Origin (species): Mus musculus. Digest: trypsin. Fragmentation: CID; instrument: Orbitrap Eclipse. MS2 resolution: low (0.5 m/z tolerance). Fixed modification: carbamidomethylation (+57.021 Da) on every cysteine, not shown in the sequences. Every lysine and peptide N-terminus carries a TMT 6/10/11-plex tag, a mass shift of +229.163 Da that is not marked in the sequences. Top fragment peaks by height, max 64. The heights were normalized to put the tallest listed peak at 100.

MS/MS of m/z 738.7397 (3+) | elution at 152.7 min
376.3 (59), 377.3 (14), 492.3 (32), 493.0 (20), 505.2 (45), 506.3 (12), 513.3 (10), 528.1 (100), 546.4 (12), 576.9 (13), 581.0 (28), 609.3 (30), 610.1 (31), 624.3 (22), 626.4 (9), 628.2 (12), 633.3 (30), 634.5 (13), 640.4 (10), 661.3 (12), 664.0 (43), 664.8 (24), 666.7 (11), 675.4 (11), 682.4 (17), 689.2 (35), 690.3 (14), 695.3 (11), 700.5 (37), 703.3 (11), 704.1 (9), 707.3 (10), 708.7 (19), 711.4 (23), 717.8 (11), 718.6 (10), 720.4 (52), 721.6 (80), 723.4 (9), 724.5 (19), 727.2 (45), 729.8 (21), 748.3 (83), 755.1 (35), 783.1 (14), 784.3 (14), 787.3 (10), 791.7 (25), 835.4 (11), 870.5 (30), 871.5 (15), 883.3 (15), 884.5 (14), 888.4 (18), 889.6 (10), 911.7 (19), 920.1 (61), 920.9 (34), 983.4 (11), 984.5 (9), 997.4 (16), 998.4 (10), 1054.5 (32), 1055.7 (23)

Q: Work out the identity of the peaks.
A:
| m/z | ion |
|---|---|
| 376.3 | y1 |
| 377.3 | y1 iso1 |
| 492.3 | b7++ |
| 505.2 | y2 |
| 506.3 | y2 iso1 |
| 513.3 | b3 |
| 528.1 | b8++ |
| 581.0 | y7++ |
| 609.3 | b9++ |
| 633.3 | y3 |
| 634.5 | y3 iso1 |
| 720.4 | y4 |
| 748.3 | b11++ |
| 870.5 | b6 |
| 871.5 | b6 iso1 |
| 883.3 | y5 |
| 920.1 | b14++ |
| 997.4 | y6 |
| 998.4 | y6 iso1 |
| 1054.5 | b8 |
| 1055.7 | b8 iso1 |

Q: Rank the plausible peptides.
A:
#1 VLADIELAYNYSQEK - 99%

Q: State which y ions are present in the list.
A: y1, y2, y3, y4, y5, y6 and y7.

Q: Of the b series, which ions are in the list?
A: b3, b6, b7, b8, b9, b11 and b14.

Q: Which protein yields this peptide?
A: NACHT and WD repeat domain-containing protein 2 (Nwd2, Q6P5U7), residues 873 to 887.